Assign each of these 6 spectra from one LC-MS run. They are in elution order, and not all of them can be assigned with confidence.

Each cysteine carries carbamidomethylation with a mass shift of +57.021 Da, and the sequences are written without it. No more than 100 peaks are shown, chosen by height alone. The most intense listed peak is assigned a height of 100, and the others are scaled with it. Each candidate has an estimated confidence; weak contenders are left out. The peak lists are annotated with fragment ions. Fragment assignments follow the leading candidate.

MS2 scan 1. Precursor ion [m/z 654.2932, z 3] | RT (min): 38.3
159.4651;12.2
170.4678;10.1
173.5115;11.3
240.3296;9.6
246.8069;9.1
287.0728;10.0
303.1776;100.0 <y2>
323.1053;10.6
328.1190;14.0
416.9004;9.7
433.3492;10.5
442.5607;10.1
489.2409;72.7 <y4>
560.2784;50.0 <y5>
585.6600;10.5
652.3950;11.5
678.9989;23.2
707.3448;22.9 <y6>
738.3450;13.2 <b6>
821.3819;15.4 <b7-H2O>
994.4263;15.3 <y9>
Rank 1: FPYTTQTQGN[Deamidated]N[Deamidated]FAADQR, 0.85

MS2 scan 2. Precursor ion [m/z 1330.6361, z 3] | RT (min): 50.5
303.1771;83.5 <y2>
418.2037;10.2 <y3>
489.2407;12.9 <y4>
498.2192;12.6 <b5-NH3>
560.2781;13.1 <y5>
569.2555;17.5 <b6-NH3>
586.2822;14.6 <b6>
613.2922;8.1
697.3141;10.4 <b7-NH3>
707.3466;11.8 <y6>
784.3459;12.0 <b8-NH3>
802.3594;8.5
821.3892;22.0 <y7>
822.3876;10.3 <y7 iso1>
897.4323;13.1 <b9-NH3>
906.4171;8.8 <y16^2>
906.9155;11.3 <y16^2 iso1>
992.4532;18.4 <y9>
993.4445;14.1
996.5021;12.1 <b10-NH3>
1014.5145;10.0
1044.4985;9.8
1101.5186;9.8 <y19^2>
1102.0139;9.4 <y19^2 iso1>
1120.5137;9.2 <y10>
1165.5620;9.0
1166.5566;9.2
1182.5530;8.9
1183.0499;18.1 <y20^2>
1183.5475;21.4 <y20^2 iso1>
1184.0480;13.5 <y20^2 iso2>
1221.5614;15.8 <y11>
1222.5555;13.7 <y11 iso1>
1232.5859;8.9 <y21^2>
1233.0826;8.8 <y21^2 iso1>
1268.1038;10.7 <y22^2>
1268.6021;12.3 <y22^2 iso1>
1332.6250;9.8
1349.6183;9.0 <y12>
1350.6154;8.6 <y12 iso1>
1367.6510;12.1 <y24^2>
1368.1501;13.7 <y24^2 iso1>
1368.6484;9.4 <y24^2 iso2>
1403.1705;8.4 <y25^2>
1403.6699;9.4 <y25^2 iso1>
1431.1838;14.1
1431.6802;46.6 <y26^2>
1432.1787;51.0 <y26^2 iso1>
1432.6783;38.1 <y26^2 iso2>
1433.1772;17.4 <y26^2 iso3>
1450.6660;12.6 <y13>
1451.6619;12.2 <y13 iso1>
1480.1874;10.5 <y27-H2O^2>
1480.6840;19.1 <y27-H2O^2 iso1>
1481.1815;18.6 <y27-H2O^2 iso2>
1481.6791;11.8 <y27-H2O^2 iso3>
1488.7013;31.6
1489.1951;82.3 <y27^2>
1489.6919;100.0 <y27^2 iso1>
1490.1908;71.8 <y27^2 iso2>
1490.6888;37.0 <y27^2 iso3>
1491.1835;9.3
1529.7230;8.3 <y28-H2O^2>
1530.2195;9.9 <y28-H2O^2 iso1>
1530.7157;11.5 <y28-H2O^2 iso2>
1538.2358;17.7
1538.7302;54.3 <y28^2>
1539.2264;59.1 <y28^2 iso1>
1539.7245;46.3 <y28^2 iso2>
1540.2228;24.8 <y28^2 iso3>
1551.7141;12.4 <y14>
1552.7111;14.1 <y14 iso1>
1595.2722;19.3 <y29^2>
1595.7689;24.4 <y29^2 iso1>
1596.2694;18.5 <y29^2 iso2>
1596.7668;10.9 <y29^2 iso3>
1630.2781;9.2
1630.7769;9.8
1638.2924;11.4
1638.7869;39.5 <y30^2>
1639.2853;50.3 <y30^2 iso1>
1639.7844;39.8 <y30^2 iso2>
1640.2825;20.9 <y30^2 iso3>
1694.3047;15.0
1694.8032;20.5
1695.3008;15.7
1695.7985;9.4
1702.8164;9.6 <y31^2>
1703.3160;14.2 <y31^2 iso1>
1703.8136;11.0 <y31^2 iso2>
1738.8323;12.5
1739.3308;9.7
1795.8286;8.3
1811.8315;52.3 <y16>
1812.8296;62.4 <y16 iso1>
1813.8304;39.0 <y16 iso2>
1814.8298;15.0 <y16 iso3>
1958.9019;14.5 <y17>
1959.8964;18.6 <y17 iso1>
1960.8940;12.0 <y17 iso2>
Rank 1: ALTDNAQSLVN[Deamidated]GAAQAVYN[Deamidated]KFPYTTQTQGNNFAADQR, 0.95

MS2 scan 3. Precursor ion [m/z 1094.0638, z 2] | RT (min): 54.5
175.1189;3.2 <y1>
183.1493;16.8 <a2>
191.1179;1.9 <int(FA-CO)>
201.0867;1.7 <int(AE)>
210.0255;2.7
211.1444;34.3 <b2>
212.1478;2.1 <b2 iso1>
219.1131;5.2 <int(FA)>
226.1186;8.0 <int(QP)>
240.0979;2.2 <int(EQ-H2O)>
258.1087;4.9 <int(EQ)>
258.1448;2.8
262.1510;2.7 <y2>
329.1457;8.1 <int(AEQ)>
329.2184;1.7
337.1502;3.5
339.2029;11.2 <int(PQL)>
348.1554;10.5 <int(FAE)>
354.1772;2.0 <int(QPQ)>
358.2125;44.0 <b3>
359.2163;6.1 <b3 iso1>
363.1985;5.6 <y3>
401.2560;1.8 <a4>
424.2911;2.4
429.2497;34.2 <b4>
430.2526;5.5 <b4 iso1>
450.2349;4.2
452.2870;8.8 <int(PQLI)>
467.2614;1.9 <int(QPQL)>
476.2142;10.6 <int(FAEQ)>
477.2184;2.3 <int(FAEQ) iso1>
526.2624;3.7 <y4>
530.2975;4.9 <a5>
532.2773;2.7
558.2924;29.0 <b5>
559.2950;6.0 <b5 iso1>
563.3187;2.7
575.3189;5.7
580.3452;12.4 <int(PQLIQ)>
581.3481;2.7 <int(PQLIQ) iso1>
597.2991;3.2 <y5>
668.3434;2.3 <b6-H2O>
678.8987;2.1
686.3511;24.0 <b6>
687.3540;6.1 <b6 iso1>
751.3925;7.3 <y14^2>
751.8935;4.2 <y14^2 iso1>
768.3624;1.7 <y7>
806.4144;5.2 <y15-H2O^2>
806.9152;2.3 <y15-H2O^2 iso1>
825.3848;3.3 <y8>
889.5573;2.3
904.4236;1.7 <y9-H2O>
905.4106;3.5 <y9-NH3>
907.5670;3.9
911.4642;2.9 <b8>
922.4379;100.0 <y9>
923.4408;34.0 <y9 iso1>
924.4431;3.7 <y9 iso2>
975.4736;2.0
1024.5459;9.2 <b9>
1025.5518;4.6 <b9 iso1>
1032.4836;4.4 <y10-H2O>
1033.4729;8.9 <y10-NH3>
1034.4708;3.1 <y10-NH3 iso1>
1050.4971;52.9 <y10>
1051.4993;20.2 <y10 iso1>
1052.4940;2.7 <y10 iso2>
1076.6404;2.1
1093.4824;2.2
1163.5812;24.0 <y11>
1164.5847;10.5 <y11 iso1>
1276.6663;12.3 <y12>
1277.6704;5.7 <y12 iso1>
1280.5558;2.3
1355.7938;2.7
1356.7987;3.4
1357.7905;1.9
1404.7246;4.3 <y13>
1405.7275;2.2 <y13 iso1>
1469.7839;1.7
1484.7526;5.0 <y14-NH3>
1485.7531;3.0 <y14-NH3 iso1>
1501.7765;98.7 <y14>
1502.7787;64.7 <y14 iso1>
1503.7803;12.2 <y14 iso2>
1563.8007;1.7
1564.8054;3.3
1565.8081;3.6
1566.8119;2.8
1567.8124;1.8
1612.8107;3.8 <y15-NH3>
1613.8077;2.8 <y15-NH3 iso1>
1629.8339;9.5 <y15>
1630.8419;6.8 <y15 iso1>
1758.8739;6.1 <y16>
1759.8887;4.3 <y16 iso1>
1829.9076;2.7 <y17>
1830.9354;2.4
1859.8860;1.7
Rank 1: [Delta:H(2)C(2)]-ALFAEQPQLIQPGGNAYTSR, 0.90

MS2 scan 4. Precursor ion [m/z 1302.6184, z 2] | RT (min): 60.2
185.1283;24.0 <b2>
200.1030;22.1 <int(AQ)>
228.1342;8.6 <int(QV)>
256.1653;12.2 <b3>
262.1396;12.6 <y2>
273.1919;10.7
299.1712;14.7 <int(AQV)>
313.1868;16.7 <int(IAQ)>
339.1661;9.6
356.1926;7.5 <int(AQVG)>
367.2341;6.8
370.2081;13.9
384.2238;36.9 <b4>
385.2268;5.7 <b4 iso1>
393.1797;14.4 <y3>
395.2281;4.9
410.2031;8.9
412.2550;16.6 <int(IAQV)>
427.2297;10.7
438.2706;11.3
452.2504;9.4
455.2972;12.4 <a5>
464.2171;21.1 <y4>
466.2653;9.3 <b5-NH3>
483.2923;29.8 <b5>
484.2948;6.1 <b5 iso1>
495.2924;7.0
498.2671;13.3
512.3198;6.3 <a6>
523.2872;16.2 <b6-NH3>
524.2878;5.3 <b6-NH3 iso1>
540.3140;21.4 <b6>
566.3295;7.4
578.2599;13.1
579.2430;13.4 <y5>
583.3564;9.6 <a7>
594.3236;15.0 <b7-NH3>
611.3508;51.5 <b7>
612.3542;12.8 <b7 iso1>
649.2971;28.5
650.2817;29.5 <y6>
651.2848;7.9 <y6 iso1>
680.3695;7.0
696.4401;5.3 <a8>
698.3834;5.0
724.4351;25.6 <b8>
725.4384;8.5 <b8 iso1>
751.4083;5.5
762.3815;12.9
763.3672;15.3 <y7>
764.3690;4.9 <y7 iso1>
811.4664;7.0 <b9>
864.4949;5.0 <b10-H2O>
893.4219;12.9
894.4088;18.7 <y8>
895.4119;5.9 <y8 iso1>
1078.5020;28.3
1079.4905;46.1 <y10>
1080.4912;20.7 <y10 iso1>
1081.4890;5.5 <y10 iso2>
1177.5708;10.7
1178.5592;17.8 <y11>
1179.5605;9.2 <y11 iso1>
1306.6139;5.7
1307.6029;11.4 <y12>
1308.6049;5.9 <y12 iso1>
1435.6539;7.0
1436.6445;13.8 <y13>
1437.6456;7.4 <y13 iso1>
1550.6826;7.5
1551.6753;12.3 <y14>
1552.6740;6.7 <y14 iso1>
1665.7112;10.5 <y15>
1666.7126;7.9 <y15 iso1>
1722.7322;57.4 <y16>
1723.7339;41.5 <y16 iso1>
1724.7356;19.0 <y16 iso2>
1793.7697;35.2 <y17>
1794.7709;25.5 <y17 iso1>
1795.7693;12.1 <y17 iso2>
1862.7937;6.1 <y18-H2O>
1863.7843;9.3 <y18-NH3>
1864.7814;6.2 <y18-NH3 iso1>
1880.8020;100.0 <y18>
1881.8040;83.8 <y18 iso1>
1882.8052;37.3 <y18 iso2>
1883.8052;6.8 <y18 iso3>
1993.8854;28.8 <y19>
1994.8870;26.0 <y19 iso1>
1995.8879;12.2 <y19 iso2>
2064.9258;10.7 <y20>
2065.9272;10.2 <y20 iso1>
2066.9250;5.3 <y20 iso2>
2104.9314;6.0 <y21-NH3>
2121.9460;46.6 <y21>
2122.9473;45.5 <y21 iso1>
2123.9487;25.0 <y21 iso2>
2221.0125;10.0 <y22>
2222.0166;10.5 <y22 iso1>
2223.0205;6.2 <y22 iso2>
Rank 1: AIAQVGAISAGNDEEVGQMIAN[Deamidated]AMDK, 0.65; alternatively AIAQVGAISAGNDEEVGQ[Deamidated]MIANAMDK, 0.20; alternatively AIAQVGAISAGN[Deamidated]DEEVGQMIANAMDK, 0.05

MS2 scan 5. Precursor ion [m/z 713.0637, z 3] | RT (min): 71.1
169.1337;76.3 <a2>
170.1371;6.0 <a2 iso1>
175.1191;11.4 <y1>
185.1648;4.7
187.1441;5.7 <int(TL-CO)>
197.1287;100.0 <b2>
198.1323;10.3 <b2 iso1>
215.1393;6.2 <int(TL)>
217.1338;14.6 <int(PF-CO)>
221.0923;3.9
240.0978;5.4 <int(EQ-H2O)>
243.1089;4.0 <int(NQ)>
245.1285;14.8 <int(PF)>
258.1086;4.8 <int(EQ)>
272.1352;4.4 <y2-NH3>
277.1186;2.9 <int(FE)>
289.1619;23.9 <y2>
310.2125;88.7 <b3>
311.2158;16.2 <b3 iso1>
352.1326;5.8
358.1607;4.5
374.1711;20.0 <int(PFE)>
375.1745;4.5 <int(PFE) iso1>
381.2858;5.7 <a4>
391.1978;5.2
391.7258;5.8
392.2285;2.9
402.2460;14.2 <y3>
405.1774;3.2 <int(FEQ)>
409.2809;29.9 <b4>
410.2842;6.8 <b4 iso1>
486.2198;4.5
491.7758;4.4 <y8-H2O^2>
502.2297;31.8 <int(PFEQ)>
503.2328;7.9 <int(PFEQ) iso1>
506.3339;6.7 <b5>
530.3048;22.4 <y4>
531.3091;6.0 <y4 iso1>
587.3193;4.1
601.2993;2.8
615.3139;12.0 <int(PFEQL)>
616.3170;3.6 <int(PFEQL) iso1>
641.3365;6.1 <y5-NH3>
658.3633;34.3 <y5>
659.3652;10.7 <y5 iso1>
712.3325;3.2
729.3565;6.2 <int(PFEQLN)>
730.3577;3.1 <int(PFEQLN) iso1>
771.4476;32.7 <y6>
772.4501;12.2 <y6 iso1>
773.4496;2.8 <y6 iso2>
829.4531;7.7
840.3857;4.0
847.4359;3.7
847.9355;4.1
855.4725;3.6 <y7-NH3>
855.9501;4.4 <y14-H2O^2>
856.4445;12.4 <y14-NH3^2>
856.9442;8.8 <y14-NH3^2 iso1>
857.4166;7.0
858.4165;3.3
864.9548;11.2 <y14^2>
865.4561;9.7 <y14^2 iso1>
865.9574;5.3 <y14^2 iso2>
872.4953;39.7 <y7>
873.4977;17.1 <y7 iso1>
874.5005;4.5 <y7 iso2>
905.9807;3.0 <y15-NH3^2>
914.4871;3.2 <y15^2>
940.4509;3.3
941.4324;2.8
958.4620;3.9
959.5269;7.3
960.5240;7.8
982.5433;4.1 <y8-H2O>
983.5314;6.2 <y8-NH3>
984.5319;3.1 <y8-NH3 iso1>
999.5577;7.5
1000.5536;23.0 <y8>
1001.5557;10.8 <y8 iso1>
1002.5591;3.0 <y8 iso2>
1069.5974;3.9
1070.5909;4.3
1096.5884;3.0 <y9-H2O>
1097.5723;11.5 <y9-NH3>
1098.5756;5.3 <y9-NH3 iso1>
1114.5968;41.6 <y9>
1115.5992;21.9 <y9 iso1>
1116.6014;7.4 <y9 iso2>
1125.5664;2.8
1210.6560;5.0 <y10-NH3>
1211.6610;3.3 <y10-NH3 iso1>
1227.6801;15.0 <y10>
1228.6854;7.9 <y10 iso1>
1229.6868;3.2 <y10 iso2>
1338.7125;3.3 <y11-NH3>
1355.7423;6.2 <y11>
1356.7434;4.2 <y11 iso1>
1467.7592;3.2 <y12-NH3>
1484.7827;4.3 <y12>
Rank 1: [Delta:H(2)C(2)]-AVIVPFEQLNQTLQQINR, 0.85

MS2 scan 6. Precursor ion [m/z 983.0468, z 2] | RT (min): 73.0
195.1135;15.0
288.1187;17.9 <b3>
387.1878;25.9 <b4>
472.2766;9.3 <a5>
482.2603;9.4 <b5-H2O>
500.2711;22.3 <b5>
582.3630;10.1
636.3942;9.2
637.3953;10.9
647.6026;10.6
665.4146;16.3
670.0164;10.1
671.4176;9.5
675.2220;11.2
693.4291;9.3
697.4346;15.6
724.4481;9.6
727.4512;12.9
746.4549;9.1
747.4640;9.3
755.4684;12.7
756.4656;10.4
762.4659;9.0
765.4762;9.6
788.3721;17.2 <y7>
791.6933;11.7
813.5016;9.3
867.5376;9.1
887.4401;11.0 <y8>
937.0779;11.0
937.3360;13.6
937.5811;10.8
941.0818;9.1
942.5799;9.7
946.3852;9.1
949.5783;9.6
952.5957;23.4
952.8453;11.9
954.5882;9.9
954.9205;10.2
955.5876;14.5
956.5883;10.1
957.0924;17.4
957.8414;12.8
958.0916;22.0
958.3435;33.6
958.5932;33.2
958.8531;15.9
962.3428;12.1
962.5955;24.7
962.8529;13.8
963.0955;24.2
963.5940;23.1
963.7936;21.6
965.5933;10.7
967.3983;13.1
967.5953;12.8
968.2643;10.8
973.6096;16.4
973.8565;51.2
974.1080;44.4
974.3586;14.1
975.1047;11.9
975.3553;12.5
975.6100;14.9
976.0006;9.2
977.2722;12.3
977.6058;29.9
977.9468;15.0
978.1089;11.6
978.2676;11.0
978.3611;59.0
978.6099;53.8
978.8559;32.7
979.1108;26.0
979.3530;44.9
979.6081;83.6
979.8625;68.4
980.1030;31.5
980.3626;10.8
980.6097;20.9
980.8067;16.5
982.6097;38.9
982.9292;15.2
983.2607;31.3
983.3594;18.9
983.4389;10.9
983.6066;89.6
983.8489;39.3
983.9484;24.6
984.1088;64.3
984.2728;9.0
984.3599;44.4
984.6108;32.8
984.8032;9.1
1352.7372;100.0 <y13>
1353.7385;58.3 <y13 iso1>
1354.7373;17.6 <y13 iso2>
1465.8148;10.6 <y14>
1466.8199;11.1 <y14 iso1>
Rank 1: TADVIIPLAALVGAPLCS[Formyl]R, 0.35

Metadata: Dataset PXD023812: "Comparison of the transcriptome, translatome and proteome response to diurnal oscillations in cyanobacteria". The sample was prepared from Synechocystis sp. PCC 6803 substr. GT-I. The protease here was trypsin. MS2 spectra: HCD, acquired on Q Exactive HF.